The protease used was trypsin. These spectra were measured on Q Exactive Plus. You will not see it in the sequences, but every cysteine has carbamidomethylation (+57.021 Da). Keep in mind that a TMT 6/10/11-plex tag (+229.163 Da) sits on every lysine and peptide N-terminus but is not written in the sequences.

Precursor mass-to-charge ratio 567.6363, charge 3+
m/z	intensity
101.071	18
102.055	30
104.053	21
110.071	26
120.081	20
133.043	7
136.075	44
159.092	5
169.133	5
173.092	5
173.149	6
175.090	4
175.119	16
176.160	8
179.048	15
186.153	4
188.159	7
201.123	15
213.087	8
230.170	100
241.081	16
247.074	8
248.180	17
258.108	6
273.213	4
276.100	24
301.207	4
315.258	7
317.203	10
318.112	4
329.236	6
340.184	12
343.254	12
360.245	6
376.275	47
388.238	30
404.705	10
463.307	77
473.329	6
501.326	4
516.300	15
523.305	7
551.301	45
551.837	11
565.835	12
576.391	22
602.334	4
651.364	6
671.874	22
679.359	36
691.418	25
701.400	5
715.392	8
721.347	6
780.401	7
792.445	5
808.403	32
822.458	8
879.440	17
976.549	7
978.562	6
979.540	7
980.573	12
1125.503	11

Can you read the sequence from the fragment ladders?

Precursor m/z 567.6363, charge 3+, neutral mass 1699.887 Da.

y ladder (C-terminus first), start = water + proton (19.018):
y1 376.275: +357.257 = K(+229.16)
y2 463.307: +87.032 = S
y3 576.391: +113.084 = L/I
y4 691.418: +115.027 = D
y5 822.458: +131.040 = M
The whole peptide (MH+) lies 878.44 above the last y ion, matching a gap of unknown composition

Series: b; read from: N-terminus; start: a proton (1.007):
b1 317.203: +316.196 = S with the terminal +229.16
b2 388.238: +71.035 = A
b3 551.301: +163.063 = Y
b4 679.359: +128.058 = Q
b5 808.403: +129.044 = E
b6 879.440: +71.037 = A
b8 1125.503: +246.063 = a mass that would fit D + M
From the last b ion to the whole peptide (MH+ - H2O): 557.38 = a gap of unknown composition

The spectrum matches SAYQEAMDISK, whose calculated mass is 1699.886 Da. Note that the steps do not separate L from I.

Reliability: 0.99
Ion assignments: 101.071 [imm. Q] | 102.055 [imm. E] | 104.053 [imm. M] | 136.075 [imm. Y] | 201.123 [int(IS)] | 230.170 [intact tag] | 247.074 [int(MD)] | 258.108 [int(QE)] | 317.203 [b1] | 318.112 [int(AMD)] | 360.245 [a2] | 376.275 [y1] | 388.238 [b2] | 463.307 [y2] | 523.305 [a3] | 551.301 [b3] | 576.391 [y3] | 651.364 [a4] | 679.359 [b4] | 691.418 [y4] | 808.403 [b5] | 822.458 [y5] | 879.440 [b6] | 1125.503 [b8]